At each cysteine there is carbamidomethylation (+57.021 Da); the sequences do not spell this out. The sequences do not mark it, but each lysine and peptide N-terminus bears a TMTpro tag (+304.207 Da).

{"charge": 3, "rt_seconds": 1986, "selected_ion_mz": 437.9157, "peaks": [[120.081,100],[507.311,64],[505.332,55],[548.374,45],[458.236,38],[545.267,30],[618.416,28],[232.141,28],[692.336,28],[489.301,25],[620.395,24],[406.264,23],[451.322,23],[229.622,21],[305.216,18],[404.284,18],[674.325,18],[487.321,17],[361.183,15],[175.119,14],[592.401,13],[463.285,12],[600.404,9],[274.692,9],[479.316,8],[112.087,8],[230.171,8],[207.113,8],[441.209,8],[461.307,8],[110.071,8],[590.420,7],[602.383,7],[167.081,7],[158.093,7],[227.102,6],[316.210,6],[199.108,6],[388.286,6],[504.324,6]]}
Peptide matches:
#1 TTIFSPEGR (90%)
PTMs: only the fixed ones | Molecular formula: C52[13C]7H95N13[15N]2O18 | Theoretical neutral mass: 1310.7155 Da | Precursor error: +7.4 ppm | Matched intensity: 65% | Bond coverage: 8 of 8 | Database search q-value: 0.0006 | Protein match: Proteasome subunit alpha type-4 (PSMA4, P25789) | Order not fixed by the main ion series: none
Peak annotations:
imm(R-NH3): 112.087
imm(F): 120.081
y1-NH3: 158.093
y1: 175.119
int(PE-CO): 199.108
int(PE): 227.102
y4++: 229.622
y2: 232.141
cleaved tag: 305.216
y3: 361.183
b1: 406.264
y4-NH3: 441.209
y4: 458.236
a2: 479.316
b2-H2O: 489.301
b2: 507.311
y5: 545.267
a3: 592.401
b3-H2O: 602.383
b3: 620.395
y6-H2O: 674.325
y6: 692.336

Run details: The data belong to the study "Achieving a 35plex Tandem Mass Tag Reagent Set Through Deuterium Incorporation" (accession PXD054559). The sample was prepared from Homo sapiens. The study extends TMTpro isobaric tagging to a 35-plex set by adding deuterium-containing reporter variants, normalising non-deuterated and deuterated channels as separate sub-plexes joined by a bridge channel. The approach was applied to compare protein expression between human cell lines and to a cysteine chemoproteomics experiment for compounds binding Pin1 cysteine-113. Sample conditions: material: cells. Protein cleavage by trypsin. Fragmentation technique: HCD.